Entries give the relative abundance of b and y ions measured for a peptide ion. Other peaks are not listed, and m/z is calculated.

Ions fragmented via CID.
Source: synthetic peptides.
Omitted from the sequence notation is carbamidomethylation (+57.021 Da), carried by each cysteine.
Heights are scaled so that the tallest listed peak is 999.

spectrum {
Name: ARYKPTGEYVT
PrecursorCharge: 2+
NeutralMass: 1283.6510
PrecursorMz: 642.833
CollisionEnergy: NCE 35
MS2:
m_z:219.134; int:7; label:y2,
m_z:228.146; int:29; label:b2,
m_z:308.682; int:1; label:b5^2,
m_z:359.206; int:5; label:b6^2,
m_z:382.197; int:5; label:y3,
m_z:387.716; int:5; label:b7^2,
m_z:391.209; int:31; label:b3,
m_z:452.238; int:103; label:b8^2,
m_z:511.240; int:18; label:y4,
m_z:519.304; int:254; label:b4,
m_z:529.264; int:1; label:y9^2,
m_z:533.769; int:270; label:b9^2,
m_z:568.261; int:4; label:y5,
m_z:583.304; int:999; label:b10^2,
m_z:607.314; int:6; label:y10^2,
m_z:616.357; int:9; label:b5,
m_z:669.309; int:1; label:y6,
m_z:717.404; int:22; label:b6,
m_z:766.362; int:80; label:y7,
m_z:774.426; int:23; label:b7,
m_z:894.457; int:5; label:y8,
m_z:903.468; int:105; label:b8,
m_z:1057.520; int:10; label:y9,
m_z:1066.532; int:32; label:b9,
m_z:1165.600; int:9; label:b10
}

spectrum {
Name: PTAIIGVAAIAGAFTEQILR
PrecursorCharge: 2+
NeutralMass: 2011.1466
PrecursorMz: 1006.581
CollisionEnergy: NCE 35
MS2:
m_z:383.229; int:18; label:b4,
m_z:401.287; int:13; label:y3,
m_z:496.313; int:40; label:b5,
m_z:529.346; int:90; label:y4,
m_z:553.304; int:45; label:y10^2,
m_z:553.334; int:45; label:b6,
m_z:609.846; int:71; label:y11^2,
m_z:645.364; int:45; label:y12^2,
m_z:652.403; int:84; label:b7,
m_z:658.388; int:107; label:y5,
m_z:723.440; int:98; label:b8,
m_z:730.417; int:127; label:y14^2,
m_z:759.436; int:121; label:y6,
m_z:794.477; int:133; label:b9,
m_z:906.504; int:139; label:y7,
m_z:907.530; int:204; label:y18^2,
m_z:907.561; int:204; label:b10,
m_z:978.598; int:999; label:b11,
m_z:1034.563; int:420; label:y9,
m_z:1035.620; int:111; label:b12,
m_z:1105.600; int:250; label:y10,
m_z:1106.657; int:210; label:b13,
m_z:1218.684; int:123; label:y11,
m_z:1253.725; int:135; label:b14,
m_z:1289.721; int:130; label:y12,
m_z:1354.773; int:53; label:b15,
m_z:1360.758; int:102; label:y13,
m_z:1459.827; int:42; label:y14,
m_z:1483.816; int:13; label:b16,
m_z:1516.848; int:75; label:y15,
m_z:1629.932; int:32; label:y16,
m_z:1724.958; int:35; label:b18,
m_z:1838.042; int:32; label:b19
}

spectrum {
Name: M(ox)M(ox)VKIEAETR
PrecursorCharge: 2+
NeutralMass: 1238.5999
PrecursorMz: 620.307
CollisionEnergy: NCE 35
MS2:
m_z:175.119; int:23; label:y1,
m_z:276.167; int:999; label:y2,
m_z:295.078; int:181; label:b2,
m_z:303.148; int:16; label:y5^2,
m_z:318.166; int:29; label:b5^2,
m_z:394.146; int:149; label:b3,
m_z:405.209; int:105; label:y3,
m_z:418.206; int:28; label:b7^2,
m_z:423.738; int:22; label:y7^2,
m_z:473.272; int:111; label:y8^2,
m_z:476.246; int:311; label:y4,
m_z:522.241; int:69; label:b4,
m_z:533.251; int:135; label:b9^2,
m_z:605.289; int:513; label:y5,
m_z:635.326; int:97; label:b5,
m_z:718.373; int:624; label:y6,
m_z:764.368; int:157; label:b6,
m_z:835.405; int:69; label:b7,
m_z:846.468; int:341; label:y7,
m_z:945.536; int:373; label:y8,
m_z:964.448; int:695; label:b8,
m_z:1065.495; int:52; label:b9,
m_z:1092.572; int:47; label:y9
}

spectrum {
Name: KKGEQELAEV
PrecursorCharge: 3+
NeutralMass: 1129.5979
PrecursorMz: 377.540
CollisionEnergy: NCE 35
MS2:
m_z:118.086; int:56; label:y1,
m_z:129.102; int:30; label:b2^2,
m_z:222.134; int:3; label:b4^2,
m_z:247.129; int:9; label:y2,
m_z:257.197; int:5; label:b2,
m_z:286.164; int:13; label:b5^2,
m_z:314.219; int:83; label:b3,
m_z:318.166; int:9; label:y3,
m_z:350.685; int:28; label:b6^2,
m_z:407.227; int:18; label:b7^2,
m_z:431.250; int:7; label:y4,
m_z:442.745; int:119; label:b8^2,
m_z:443.261; int:42; label:b4,
m_z:507.267; int:999; label:b9^2,
m_z:560.293; int:29; label:y5,
m_z:571.320; int:5; label:b5,
m_z:688.351; int:1; label:y6,
m_z:700.362; int:1; label:b6,
m_z:813.446; int:1; label:b7,
m_z:817.394; int:1; label:y7,
m_z:874.415; int:1; label:y8,
m_z:884.484; int:1; label:b8
}

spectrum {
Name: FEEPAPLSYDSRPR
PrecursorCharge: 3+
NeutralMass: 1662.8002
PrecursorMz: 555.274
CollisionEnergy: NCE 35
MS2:
m_z:175.119; int:2; label:y1,
m_z:258.156; int:33; label:y4^2,
m_z:272.172; int:1; label:y2,
m_z:277.118; int:364; label:b2,
m_z:315.670; int:3; label:y5^2,
m_z:397.201; int:6; label:y6^2,
m_z:406.161; int:225; label:b3,
m_z:428.273; int:1; label:y3,
m_z:440.717; int:28; label:y7^2,
m_z:497.259; int:12; label:y8^2,
m_z:503.214; int:7; label:b4,
m_z:515.305; int:15; label:y4,
m_z:545.786; int:131; label:y9^2,
m_z:574.251; int:6; label:b5,
m_z:581.304; int:42; label:y10^2,
m_z:629.831; int:999; label:y11^2,
m_z:630.332; int:643; label:y5,
m_z:671.304; int:1; label:b6,
m_z:694.352; int:792; label:y12^2,
m_z:696.825; int:16; label:b12^2,
m_z:745.352; int:8; label:b13^2,
m_z:758.873; int:64; label:y13^2,
m_z:784.388; int:4; label:b7,
m_z:793.395; int:2; label:y6,
m_z:871.420; int:2; label:b8,
m_z:880.427; int:1; label:y7,
m_z:993.511; int:1; label:y8,
m_z:1090.564; int:1; label:y9,
m_z:1149.510; int:1; label:b10,
m_z:1161.601; int:1; label:y10
}

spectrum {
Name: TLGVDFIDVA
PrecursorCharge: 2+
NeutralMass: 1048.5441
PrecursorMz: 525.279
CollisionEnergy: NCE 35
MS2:
m_z:189.123; int:207; label:y2,
m_z:215.139; int:265; label:b2,
m_z:304.150; int:322; label:y3,
m_z:371.229; int:217; label:b4,
m_z:417.234; int:300; label:y4,
m_z:486.256; int:331; label:b5,
m_z:564.303; int:47; label:y5,
m_z:633.324; int:387; label:b6,
m_z:679.330; int:148; label:y6,
m_z:746.408; int:749; label:b7,
m_z:835.420; int:55; label:y8,
m_z:861.435; int:999; label:b8,
m_z:948.504; int:16; label:y9,
m_z:960.504; int:862; label:b9
}

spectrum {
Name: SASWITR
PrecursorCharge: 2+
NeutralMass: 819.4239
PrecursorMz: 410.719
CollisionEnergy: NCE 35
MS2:
m_z:159.076; int:240; label:b2,
m_z:175.119; int:78; label:y1,
m_z:246.108; int:127; label:b3,
m_z:276.167; int:160; label:y2,
m_z:288.169; int:40; label:y4^2,
m_z:331.685; int:159; label:y5^2,
m_z:367.203; int:32; label:y6^2,
m_z:389.251; int:999; label:y3,
m_z:432.188; int:295; label:b4,
m_z:545.272; int:107; label:b5,
m_z:575.330; int:288; label:y4,
m_z:646.320; int:47; label:b6,
m_z:662.362; int:603; label:y5,
m_z:733.399; int:11; label:y6
}

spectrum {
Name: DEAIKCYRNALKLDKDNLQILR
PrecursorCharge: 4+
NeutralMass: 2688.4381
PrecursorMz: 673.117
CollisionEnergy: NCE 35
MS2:
m_z:201.147; int:16; label:y3^2,
m_z:245.077; int:220; label:b2,
m_z:265.176; int:8; label:y4^2,
m_z:279.150; int:4; label:b5^2,
m_z:288.203; int:46; label:y2,
m_z:316.114; int:236; label:b3,
m_z:321.719; int:6; label:y5^2,
m_z:333.870; int:1; label:y8^3,
m_z:346.168; int:3; label:b8^3,
m_z:359.165; int:31; label:b6^2,
m_z:372.212; int:4; label:y9^3,
m_z:378.740; int:9; label:y6^2,
m_z:384.182; int:17; label:b9^3,
m_z:401.287; int:140; label:y3,
m_z:429.198; int:43; label:b4,
m_z:436.253; int:10; label:y7^2,
m_z:445.556; int:18; label:b11^3,
m_z:452.605; int:11; label:y11^3,
m_z:488.254; int:42; label:b12^3,
m_z:490.300; int:10; label:y12^3,
m_z:500.301; int:208; label:y8^2,
m_z:513.979; int:15; label:y13^3,
m_z:518.748; int:59; label:b8^2,
m_z:525.949; int:67; label:b13^3,
m_z:529.346; int:349; label:y4,
m_z:557.293; int:18; label:b5,
m_z:557.814; int:62; label:y9^2,
m_z:564.291; int:132; label:b14^3,
m_z:575.769; int:51; label:b9^2,
m_z:604.027; int:34; label:y15^3,
m_z:606.989; int:454; label:b15^3,
m_z:611.288; int:77; label:b10^2,
m_z:614.356; int:130; label:y10^2,
m_z:642.430; int:204; label:y5,
m_z:645.332; int:292; label:b16^3,
m_z:658.381; int:132; label:y16^3,
m_z:667.830; int:5; label:b11^2,
m_z:678.404; int:63; label:y11^2,
m_z:683.346; int:27; label:b17^3,
m_z:711.725; int:576; label:y17^3,
m_z:721.041; int:240; label:b18^3,
m_z:731.877; int:77; label:b12^2,
m_z:734.946; int:57; label:y12^2,
m_z:754.423; int:999; label:y18^3,
m_z:756.473; int:361; label:y6,
m_z:763.727; int:73; label:b19^3,
m_z:770.464; int:66; label:y13^2,
m_z:788.419; int:157; label:b13^2,
m_z:801.421; int:125; label:b20^3,
m_z:815.797; int:706; label:y20^3,
m_z:827.486; int:78; label:y14^2,
m_z:839.116; int:87; label:b21^3,
m_z:845.933; int:209; label:b14^2,
m_z:858.811; int:45; label:y21^3,
m_z:871.500; int:393; label:y7,
m_z:880.387; int:23; label:b7,
m_z:905.536; int:12; label:y15^2,
m_z:909.980; int:47; label:b15^2,
m_z:967.494; int:12; label:b16^2,
m_z:999.595; int:100; label:y8,
m_z:1024.515; int:13; label:b17^2,
m_z:1036.488; int:11; label:b8,
m_z:1067.083; int:24; label:y17^2,
m_z:1081.057; int:14; label:b18^2,
m_z:1114.621; int:61; label:y9,
m_z:1131.131; int:4; label:y18^2,
m_z:1187.673; int:1; label:y19^2,
m_z:1201.628; int:9; label:b20^2,
m_z:1221.568; int:4; label:b10,
m_z:1227.706; int:24; label:y10,
m_z:1258.171; int:2; label:b21^2,
m_z:1287.713; int:1; label:y21^2,
m_z:1334.652; int:9; label:b11,
m_z:1355.801; int:5; label:y11,
m_z:1462.747; int:1; label:b12,
m_z:1539.922; int:1; label:y13,
m_z:1575.831; int:1; label:b13,
m_z:1653.965; int:1; label:y14
}

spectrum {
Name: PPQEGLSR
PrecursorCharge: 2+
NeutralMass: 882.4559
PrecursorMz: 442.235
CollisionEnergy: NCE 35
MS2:
m_z:175.119; int:26; label:y1,
m_z:195.113; int:26; label:b2,
m_z:216.632; int:1; label:y4^2,
m_z:262.151; int:51; label:y2,
m_z:281.153; int:1; label:y5^2,
m_z:323.171; int:22; label:b3,
m_z:345.182; int:16; label:y6^2,
m_z:375.235; int:11; label:y3,
m_z:393.709; int:999; label:y7^2,
m_z:432.257; int:124; label:y4,
m_z:452.214; int:31; label:b4,
m_z:509.235; int:3; label:b5,
m_z:561.299; int:185; label:y5,
m_z:622.320; int:21; label:b6,
m_z:689.358; int:132; label:y6,
m_z:709.352; int:25; label:b7,
m_z:786.410; int:253; label:y7
}

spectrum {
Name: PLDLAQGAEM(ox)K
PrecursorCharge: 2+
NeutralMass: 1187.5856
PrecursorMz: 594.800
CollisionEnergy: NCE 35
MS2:
m_z:211.144; int:180; label:b2,
m_z:276.128; int:20; label:y5^2,
m_z:294.148; int:164; label:y2,
m_z:326.171; int:605; label:b3,
m_z:340.158; int:7; label:y6^2,
m_z:375.676; int:3; label:y7^2,
m_z:423.191; int:141; label:y3,
m_z:432.218; int:9; label:y8^2,
m_z:439.255; int:321; label:b4,
m_z:489.732; int:15; label:y9^2,
m_z:494.228; int:108; label:y4,
m_z:510.292; int:367; label:b5,
m_z:546.274; int:38; label:y10^2,
m_z:551.249; int:684; label:y5,
m_z:638.351; int:337; label:b6,
m_z:679.308; int:528; label:y6,
m_z:695.372; int:62; label:b7,
m_z:750.345; int:815; label:y7,
m_z:766.409; int:132; label:b8,
m_z:863.429; int:325; label:y8,
m_z:895.452; int:200; label:b9,
m_z:978.456; int:999; label:y9,
m_z:1042.487; int:80; label:b10,
m_z:1091.540; int:101; label:y10
}

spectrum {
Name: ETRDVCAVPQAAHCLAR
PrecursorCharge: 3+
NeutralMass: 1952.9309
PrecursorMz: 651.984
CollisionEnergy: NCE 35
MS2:
m_z:194.103; int:1; label:b3^2,
m_z:231.098; int:6; label:b2,
m_z:246.156; int:26; label:y2,
m_z:260.139; int:6; label:y4^2,
m_z:301.151; int:20; label:b5^2,
m_z:328.668; int:61; label:y5^2,
m_z:359.240; int:25; label:y3,
m_z:364.187; int:35; label:y6^2,
m_z:381.166; int:30; label:b6^2,
m_z:387.199; int:28; label:b3,
m_z:399.706; int:38; label:y7^2,
m_z:416.685; int:159; label:b7^2,
m_z:463.735; int:26; label:y8^2,
m_z:466.219; int:57; label:b8^2,
m_z:502.226; int:45; label:b4,
m_z:512.261; int:999; label:y9^2,
m_z:514.745; int:45; label:b9^2,
m_z:519.271; int:170; label:y4,
m_z:561.795; int:69; label:y10^2,
m_z:578.774; int:70; label:b10^2,
m_z:597.314; int:55; label:y11^2,
m_z:601.294; int:56; label:b5,
m_z:614.293; int:102; label:b11^2,
m_z:656.330; int:65; label:y5,
m_z:677.329; int:32; label:y12^2,
m_z:718.341; int:75; label:b13^2,
m_z:726.864; int:40; label:y13^2,
m_z:727.367; int:177; label:y6,
m_z:761.325; int:41; label:b6,
m_z:784.377; int:40; label:y14^2,
m_z:798.356; int:290; label:b14^2,
m_z:798.404; int:290; label:y7,
m_z:832.362; int:309; label:b7,
m_z:854.898; int:42; label:b15^2,
m_z:862.428; int:30; label:y15^2,
m_z:890.417; int:91; label:b16^2,
m_z:926.463; int:83; label:y8,
m_z:931.430; int:767; label:b8,
m_z:1023.515; int:674; label:y9,
m_z:1028.483; int:13; label:b9,
m_z:1122.584; int:9; label:y10,
m_z:1156.542; int:42; label:b10,
m_z:1193.621; int:1; label:y11,
m_z:1227.579; int:12; label:b11,
m_z:1298.616; int:29; label:b12,
m_z:1353.651; int:1; label:y12
}

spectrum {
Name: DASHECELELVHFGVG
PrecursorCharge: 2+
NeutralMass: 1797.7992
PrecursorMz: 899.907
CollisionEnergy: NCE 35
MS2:
m_z:274.103; int:4; label:b3,
m_z:379.198; int:40; label:y4,
m_z:411.162; int:52; label:b4,
m_z:429.229; int:18; label:y8^2,
m_z:516.257; int:301; label:y5,
m_z:536.206; int:57; label:b9^2,
m_z:540.205; int:150; label:b5,
m_z:550.293; int:14; label:y10^2,
m_z:615.325; int:83; label:y6,
m_z:630.308; int:30; label:y11^2,
m_z:642.282; int:27; label:b11^2,
m_z:700.236; int:120; label:b6,
m_z:710.812; int:312; label:b12^2,
m_z:728.409; int:172; label:y7,
m_z:763.359; int:189; label:y13^2,
m_z:784.346; int:485; label:b13^2,
m_z:812.857; int:333; label:b14^2,
m_z:829.278; int:139; label:b7,
m_z:842.393; int:248; label:y15^2,
m_z:857.452; int:102; label:y8,
m_z:862.391; int:999; label:b15^2,
m_z:942.362; int:104; label:b8,
m_z:970.536; int:83; label:y9,
m_z:1071.405; int:275; label:b9,
m_z:1099.578; int:101; label:y10,
m_z:1184.489; int:254; label:b10,
m_z:1259.609; int:122; label:y11,
m_z:1283.557; int:519; label:b11,
m_z:1388.651; int:89; label:y12,
m_z:1420.616; int:66; label:b12,
m_z:1567.685; int:4; label:b13,
m_z:1612.742; int:4; label:y14,
m_z:1624.706; int:3; label:b14
}

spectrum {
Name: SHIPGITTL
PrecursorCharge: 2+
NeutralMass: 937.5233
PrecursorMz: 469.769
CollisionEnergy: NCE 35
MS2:
m_z:132.102; int:1; label:y1,
m_z:225.098; int:57; label:b2,
m_z:233.150; int:428; label:y2,
m_z:303.174; int:6; label:b6^2,
m_z:334.197; int:555; label:y3,
m_z:338.182; int:373; label:b3,
m_z:353.698; int:30; label:b7^2,
m_z:404.222; int:999; label:b8^2,
m_z:426.253; int:21; label:y8^2,
m_z:435.235; int:13; label:b4,
m_z:447.281; int:80; label:y4,
m_z:492.257; int:17; label:b5,
m_z:504.303; int:16; label:y5,
m_z:601.356; int:324; label:y6,
m_z:605.341; int:934; label:b6,
m_z:706.388; int:573; label:b7,
m_z:714.440; int:19; label:y7,
m_z:807.436; int:317; label:b8
}

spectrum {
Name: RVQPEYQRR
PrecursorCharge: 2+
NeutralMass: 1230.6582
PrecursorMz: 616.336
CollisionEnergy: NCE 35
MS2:
m_z:175.119; int:83; label:y1,
m_z:241.148; int:4; label:b4^2,
m_z:256.177; int:15; label:b2,
m_z:331.220; int:999; label:y2,
m_z:376.196; int:5; label:y5^2,
m_z:384.235; int:12; label:b3,
m_z:387.201; int:255; label:b6^2,
m_z:451.230; int:10; label:b7^2,
m_z:459.279; int:335; label:y3,
m_z:481.288; int:19; label:b4,
m_z:529.281; int:70; label:b8^2,
m_z:610.331; int:6; label:b5,
m_z:622.342; int:14; label:y4,
m_z:751.385; int:13; label:y5,
m_z:773.394; int:30; label:b6,
m_z:848.437; int:11; label:y6,
m_z:901.453; int:93; label:b7,
m_z:976.496; int:1; label:y7,
m_z:1057.554; int:128; label:b8,
m_z:1075.564; int:45; label:y8
}